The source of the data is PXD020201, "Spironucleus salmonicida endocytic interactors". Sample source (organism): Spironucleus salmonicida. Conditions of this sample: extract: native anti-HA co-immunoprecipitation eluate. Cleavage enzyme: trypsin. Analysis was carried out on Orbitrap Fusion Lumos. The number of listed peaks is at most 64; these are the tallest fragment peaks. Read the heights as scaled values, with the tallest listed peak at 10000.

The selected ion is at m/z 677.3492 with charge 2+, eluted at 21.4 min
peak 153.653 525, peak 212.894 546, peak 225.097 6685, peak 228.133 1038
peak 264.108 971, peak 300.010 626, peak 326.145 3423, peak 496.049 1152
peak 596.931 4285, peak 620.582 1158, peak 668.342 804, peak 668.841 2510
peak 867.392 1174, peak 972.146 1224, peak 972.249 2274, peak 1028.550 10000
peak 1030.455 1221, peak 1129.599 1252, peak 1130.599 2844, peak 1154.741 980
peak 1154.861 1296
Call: SHTPTINSPPFR (confidence 60%)
Explained peaks: 1028.550 [y9] | 1129.599 [y10] | 225.097 [b2] | 326.145 [b3] | 668.342 [precursor-18^2] | 668.841 [precursor-17^2] | 228.133 [int(IN)]